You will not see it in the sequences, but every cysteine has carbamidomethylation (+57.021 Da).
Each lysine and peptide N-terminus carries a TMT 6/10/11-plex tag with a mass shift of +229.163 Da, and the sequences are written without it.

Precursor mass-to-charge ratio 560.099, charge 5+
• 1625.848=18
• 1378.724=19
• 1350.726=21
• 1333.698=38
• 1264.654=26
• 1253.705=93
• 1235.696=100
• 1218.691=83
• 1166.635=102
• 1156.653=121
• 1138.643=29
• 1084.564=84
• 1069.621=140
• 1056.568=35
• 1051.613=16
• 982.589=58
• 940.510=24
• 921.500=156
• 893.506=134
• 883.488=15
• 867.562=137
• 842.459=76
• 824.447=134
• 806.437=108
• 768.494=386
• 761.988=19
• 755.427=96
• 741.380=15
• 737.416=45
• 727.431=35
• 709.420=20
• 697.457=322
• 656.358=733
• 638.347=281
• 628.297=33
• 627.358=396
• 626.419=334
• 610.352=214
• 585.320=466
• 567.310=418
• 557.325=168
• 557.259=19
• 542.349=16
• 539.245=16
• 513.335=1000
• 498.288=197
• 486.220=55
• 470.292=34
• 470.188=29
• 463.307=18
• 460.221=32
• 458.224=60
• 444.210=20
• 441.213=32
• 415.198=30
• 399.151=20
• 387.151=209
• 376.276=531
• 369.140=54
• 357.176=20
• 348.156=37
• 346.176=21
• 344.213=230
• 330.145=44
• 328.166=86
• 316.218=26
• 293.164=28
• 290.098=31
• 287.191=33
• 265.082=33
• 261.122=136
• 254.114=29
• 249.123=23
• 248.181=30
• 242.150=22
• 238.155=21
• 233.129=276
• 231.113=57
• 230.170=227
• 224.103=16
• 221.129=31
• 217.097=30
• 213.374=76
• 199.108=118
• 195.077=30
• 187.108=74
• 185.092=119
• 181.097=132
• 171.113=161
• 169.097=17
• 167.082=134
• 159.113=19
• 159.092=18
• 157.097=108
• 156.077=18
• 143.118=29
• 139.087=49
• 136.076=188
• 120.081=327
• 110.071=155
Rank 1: GGPGSAVS[-18.0106]PYPTFNPSSDVAALHK
Match confidence: moderate
Competing matches: GGPGSAVSPYPT[-18.0106]FNPSSDVAALHK [very weak]
Source protein: Annexin A1 (ANXA1, P04083)
Protein positions: 30-53
Observed mass: 2795.459 Da
Peak labels (top candidate):
- 110.071: immonium H
- 120.081: immonium F
- 136.076: immonium Y
- 139.087: S[-18.0106]P-CO internal
- 143.118: AV-CO internal
- 157.097: PS-CO internal
- 167.082: S[-18.0106]P internal
- 169.097: VS[-18.0106] internal
- 171.113: AV internal
- 181.097: PT-H2O internal
- 185.092: PS internal
- 199.108: PT internal
- 221.129: TF-CO internal
- 230.170: whole tag
- 231.113: TF-H2O internal
- 233.129: PY-CO internal
- 242.150: VAA internal
- 249.123: TF internal
- 261.122: PY internal
- 287.191: b1
- 290.098: SSD internal
- 316.218: a2
- 328.166: PTF-H2O internal
- 330.145: S[-18.0106]PY internal
- 344.213: b2
- 346.176: PTF internal
- 357.176: DVAA internal
- 376.276: y1
- 387.151: PSSD internal
- 460.221: PTFN internal
- 470.292: a4
- 486.220: PSSDV internal
- 498.288: b4
- 513.335: y2
- 557.259: PSSDVA internal
- 557.325: a5
- 567.310: b5-H2O
- 585.320: b5
- 626.419: y3
- 627.358: y10(2+)
- 638.347: b6-H2O
- 656.358: b6
- 697.457: y4
- 727.431: a7
- 737.416: b7-H2O
- 755.427: b7
- 768.494: y5
- 806.437: b8-H2O
- 824.447: b8
- 867.562: y6
- 893.506: a9
- 921.500: b9
- 982.589: y7
- 1051.613: y8-H2O
- 1056.568: a10
- 1069.621: y8
- 1084.564: b10
- 1138.643: y9-H2O
- 1156.653: y9
- 1235.696: y10-H2O
- 1253.705: y10
- 1264.654: b12-H2O
- 1350.726: y11-NH3

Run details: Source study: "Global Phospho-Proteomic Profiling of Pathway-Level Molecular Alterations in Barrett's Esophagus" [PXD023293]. Source species: Homo sapiens. Conditions of this sample: material: esophageal biopsy; multiplexed: Barrett's esophagus, paired adjacent normal and non-Barrett's control biopsies. The protease used was trypsin. The mass spectrometer used for acquisition was Q Exactive HF-X. The peak lists were processed by MaxQuant, which moves fragments of known charge to their 1+ m/z.